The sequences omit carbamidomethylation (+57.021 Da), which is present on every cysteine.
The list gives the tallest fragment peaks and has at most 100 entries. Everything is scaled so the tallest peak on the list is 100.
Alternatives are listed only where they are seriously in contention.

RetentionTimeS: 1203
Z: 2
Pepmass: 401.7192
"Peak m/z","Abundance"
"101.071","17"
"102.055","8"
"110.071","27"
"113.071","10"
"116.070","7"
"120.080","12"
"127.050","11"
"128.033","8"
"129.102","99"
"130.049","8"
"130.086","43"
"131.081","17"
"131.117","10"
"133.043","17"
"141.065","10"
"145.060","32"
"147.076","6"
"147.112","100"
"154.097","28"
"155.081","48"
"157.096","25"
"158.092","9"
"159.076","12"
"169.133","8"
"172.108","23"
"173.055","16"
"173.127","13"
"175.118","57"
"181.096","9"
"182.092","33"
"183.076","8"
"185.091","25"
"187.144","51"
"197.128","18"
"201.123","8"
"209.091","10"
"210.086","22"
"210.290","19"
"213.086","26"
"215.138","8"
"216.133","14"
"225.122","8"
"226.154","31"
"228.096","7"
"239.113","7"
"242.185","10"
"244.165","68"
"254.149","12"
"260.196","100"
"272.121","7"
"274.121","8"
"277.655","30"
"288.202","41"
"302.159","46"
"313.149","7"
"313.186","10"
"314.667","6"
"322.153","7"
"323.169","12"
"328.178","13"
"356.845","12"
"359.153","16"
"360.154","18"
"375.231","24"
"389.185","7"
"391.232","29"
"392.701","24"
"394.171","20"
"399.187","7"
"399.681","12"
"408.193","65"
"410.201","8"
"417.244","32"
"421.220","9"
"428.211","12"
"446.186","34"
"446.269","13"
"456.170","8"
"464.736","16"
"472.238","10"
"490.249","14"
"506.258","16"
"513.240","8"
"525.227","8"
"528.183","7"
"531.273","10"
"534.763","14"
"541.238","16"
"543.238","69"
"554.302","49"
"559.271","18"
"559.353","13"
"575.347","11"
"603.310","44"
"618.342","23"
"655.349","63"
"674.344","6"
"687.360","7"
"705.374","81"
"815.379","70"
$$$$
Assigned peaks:
m/z 147.112: y1+ +K
m/z 260.196: y2+ +I
m/z 490.249: y4+ +DD
m/z 618.342: y5+ +K
m/z 705.374: y6+ +S
m/z 185.091: b2+ +PS
m/z 313.186: b3+ +K
m/z 428.211: b4+ +D
m/z 543.238: b5+ +D
m/z 272.121: b5++
m/z 129.102: y1-H2O+
m/z 130.086: y1-NH3+
m/z 242.185: y2-H2O+
m/z 472.238: y4-H2O+
m/z 687.360: y6-H2O+
m/z 410.201: b4-H2O+
m/z 525.227: b5-H2O+
m/z 157.096: a2+
m/z 359.153: int(KDD)
m/z 446.186: int(SKDD)
Leading candidate: PSKDDIK (99%)
Explained intensity: 31%
From protein: Microtubule-associated protein futsch-like (LOC116298974, A0A6P8ICI1)
Location: 300-306
Measured neutral mass: 801.424 Da
Stretches of unproven order: none

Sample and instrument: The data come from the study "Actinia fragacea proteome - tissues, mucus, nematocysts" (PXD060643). organism=Actinia fragacea. Sample details: extract: SDT buffer protein extract, trypsin digest. Proteins were cut into peptides with trypsin. Acquired on Q Exactive HF.